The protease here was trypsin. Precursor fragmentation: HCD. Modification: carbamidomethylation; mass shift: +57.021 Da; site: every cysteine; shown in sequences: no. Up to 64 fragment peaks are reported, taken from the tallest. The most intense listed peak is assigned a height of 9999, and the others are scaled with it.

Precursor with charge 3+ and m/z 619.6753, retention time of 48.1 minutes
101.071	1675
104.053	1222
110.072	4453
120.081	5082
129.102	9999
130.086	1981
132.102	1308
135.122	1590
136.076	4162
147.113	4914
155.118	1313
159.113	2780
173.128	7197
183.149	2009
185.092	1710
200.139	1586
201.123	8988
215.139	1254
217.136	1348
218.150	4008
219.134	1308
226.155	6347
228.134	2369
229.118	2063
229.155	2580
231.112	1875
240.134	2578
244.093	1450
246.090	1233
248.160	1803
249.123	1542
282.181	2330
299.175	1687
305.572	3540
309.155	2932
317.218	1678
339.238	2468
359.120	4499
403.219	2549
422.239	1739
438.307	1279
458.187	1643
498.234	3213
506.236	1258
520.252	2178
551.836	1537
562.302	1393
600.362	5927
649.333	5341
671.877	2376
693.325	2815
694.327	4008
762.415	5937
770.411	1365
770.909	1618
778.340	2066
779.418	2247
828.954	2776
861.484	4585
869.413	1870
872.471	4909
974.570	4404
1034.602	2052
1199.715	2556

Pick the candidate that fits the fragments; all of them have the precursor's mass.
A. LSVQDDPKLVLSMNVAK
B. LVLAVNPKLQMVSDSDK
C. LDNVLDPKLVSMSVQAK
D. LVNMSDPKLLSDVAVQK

LSVQDDPKLVLSMNVAK (A). Per candidate, the matched b and y ions number 17 for A, 2 for B, 4 for C and 2 for D.

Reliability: very strong, 99%
Labelled peaks:
- 101.071: Imm-Q
- 104.053: Imm-M
- 129.102: y1-H2O
- 130.086: y1-NH3
- 147.113: y1
- 159.113: y3^2
- 173.128: a2
- 200.139: y2-H2O
- 201.123: b2
- 218.150: y2
- 226.155: internal-PK
- 228.134: internal-VQ
- 244.093: internal-QD
- 246.090: internal-MN
- 282.181: b3-H2O
- 317.218: y3
- 339.238: internal-PKL
- 359.120: internal-QDD
- 422.239: y8-H2O^2
- 438.307: internal-PKLV
- 458.187: internal-VQDD
- 551.836: y10^2
- 562.302: y5
- 600.362: y11^2
- 649.333: y6
- 762.415: y7
- 770.411: y14-H2O^2
- 770.909: b14^2
- 779.418: y14^2
- 828.954: y15^2
- 861.484: y8
- 872.471: y16^2
- 974.570: y9
- 1199.715: y11